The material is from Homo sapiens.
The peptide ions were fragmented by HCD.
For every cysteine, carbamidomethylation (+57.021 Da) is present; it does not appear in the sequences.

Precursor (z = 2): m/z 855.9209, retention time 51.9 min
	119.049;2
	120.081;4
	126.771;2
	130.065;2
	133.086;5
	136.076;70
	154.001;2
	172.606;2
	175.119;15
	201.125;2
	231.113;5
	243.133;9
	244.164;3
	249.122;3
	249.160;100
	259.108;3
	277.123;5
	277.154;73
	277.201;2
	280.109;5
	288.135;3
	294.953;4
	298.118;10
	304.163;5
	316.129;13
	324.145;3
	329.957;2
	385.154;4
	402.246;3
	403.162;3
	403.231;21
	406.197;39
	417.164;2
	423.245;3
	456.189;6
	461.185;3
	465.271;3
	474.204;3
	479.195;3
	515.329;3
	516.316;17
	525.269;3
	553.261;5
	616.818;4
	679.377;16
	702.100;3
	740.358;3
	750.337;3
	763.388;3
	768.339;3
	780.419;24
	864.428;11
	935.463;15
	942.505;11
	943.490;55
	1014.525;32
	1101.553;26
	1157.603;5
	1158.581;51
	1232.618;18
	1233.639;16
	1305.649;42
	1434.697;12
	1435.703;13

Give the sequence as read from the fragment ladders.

From precursor m/z 855.9209 and charge 2+, the neutral mass comes to 1709.827 Da.

y series from the C-terminal end, starting value H2O + H+ (19.018):
y1 175.119: +156.101 = R
y2 304.163: +129.044 = maybe E
y3 403.231: +99.068 = V
y4 516.316: +113.085 = L/I
y5 679.377: +163.061 = Y
y6 780.419: +101.042 = T
y7 943.490: +163.071 = Y
y8 1014.525: +71.035 = A
y9 1101.553: +87.028 = S
y10 1158.581: +57.028 = G
y11 1305.649: +147.068 = F
y12 1434.697: +129.048 = E
MH+ minus the last y ion: 276.14 = a mass that would fit L/I + Y

Here is the b series, read from the N-terminus and starting from a proton (1.007):
b2 277.154: +276.147 = a mass that would fit L/I + Y
b3 406.197: +129.043 = E
b4 553.261: +147.064 = F

The steps fix <276.147>EFGSAYTYLV<129.044>R, where a mass stands for residues that they leave open. L = Leu or Ile.

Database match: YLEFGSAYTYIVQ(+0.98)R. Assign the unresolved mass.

276.147 = YL (calculated 276.147)
129.044 = Q(+0.98) (calculated 129.043)
Total: 1709.830 Da calculated, 1709.827 Da from the precursor.

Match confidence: 99%
Ions assigned: 249.160 [a2] | 277.154 [b2] | 136.076 [immonium Y] | 943.490 [y7] | 1158.581 [y10] | 1305.649 [y11] | 406.197 [b3] | 1014.525 [y8] | 1101.553 [y9] | 780.419 [y6] | 403.231 [y3] | 516.316 [y4] | 679.377 [y5] | 175.119 [y1] | 1435.703 [y12 iso1] | 1434.697 [y12] | 243.133 [int. LE] | 553.261 [b4] | 304.163 [y2] | 120.081 [immonium F] | 750.337 [b7-18] | 525.269 [a4]